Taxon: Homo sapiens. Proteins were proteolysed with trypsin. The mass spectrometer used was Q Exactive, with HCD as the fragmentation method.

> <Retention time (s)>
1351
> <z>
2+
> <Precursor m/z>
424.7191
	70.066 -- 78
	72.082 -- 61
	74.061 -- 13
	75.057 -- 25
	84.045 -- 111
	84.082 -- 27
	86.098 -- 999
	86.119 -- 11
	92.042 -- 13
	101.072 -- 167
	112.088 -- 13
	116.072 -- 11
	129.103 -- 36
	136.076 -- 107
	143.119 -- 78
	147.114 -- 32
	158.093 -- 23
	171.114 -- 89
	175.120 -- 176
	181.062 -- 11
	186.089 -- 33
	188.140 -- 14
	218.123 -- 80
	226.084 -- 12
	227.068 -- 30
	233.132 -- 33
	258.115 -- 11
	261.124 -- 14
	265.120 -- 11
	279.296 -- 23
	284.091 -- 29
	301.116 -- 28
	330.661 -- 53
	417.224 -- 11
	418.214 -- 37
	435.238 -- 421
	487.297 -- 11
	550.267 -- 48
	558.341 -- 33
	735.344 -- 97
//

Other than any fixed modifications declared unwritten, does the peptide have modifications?
Modifications to report: none.

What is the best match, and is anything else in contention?
LGQDPYR, very strong

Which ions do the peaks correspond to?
{"y1 +R": 175.120, "y3 +PY": 435.238, "y4 +D": 550.267, "y6 +GQ": 735.344, "b2 +LG": 171.114, "y1-NH3": 158.093, "y3-H2O": 417.224, "y3-NH3": 418.214, "y5-H2O++": 330.661, "a2": 143.119, "internal GQ": 186.089, "internal PY-CO": 233.132, "internal PY": 261.124, "internal GQD": 301.116, "imm(P)": 70.066, "imm(Q-NH3)": 84.045, "imm(L/I)": 86.098, "imm(Q)": 101.072, "imm(R-NH3)": 112.088, "imm(Y)": 136.076}

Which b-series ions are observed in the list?
b2.

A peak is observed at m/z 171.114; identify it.
m/z 171.114 is assigned as b2, that is, the first 2 residues (LG), charge 1+.

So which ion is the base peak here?
mz=86.098; ion=imm(L/I); description=the immonium ion of leucine or isoleucine